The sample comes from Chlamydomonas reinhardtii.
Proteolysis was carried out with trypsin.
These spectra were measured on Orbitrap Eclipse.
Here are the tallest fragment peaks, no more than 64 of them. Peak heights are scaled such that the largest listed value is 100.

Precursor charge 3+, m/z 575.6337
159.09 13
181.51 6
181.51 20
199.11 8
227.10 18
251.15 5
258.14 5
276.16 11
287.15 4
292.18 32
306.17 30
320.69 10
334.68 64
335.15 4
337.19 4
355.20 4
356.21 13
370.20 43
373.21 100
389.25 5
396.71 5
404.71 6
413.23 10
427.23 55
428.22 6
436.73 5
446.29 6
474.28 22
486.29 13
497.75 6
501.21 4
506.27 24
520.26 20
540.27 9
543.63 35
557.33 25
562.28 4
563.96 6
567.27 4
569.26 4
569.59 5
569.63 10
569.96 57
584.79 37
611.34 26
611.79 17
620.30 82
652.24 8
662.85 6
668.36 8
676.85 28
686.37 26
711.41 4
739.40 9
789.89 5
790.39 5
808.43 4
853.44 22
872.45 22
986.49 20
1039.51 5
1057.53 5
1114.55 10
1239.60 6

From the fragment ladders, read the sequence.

Precursor m/z 575.6337 at 3+ works out to 1723.879 Da neutral mass.

y series from the C-terminal end, starting value H2O + H+ (19.018):
y2 276.16: +257.14 = a mass that would fit E + K, or R + T
y3 373.21: +97.05 = P
y4 486.29: +113.08 = L/I
y5 557.33: +71.04 = A
y6 686.37: +129.04 = E
y7 872.45: +186.08 = W
y8 986.49: +114.04 = N
y9 1057.53: +71.04 = A
y10 1114.55: +57.02 = G
Spacing between the final y ion and MH+: 610.34 = a gap, not read here

Here is the b series, read from the N-terminus and starting from a proton (1.007):
b? 474.28: +473.27 = a gap, not read here
b? 611.34: +137.06 = H
b? 668.36: +57.02 = G
b? 739.40: +71.04 = A
b? 853.44: +114.04 = N
b? 1239.60: +386.16 = a gap, not read here

From these steps alone: {473.27}HGANWEALP{257.14}. L = Leu or Ile.

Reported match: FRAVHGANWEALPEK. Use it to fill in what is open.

473.27 Da is FRAV, whose residues add up to 473.275.
257.14 Da is EK, whose residues add up to 257.138.
Calculated mass 1723.879 Da; observed 1723.879 Da.

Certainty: almost certain
Annotated peaks: 159.09: imm. W, 199.11: internal PE-CO, 227.10: internal PE, 258.14: y2-H2O, 276.16: y2, 287.15: b2-NH3, 306.17: b5++, 334.68: b6++, 355.20: y3-H2O, 370.20: b7++, 373.21: y3, 427.23: b8++, 428.22: y7-NH3++, 436.73: y7++, 446.29: a4, 474.28: b4, 486.29: y4, 501.21: internal ANWE, 520.26: b9++, 557.33: y5, 569.63: precursor-H2O+++, 569.96: precursor-NH3+++, 584.79: b10++, 611.34: b5, 611.79: b11-NH3++, 620.30: b11++, 668.36: b6, 676.85: b12++, 686.37: y6, 711.41: a7, 739.40: b7, 789.89: b14++, 790.39: b14++ iso1, 853.44: b8, 872.45: y7, 986.49: y8, 1057.53: y9, 1114.55: y10, 1239.60: b11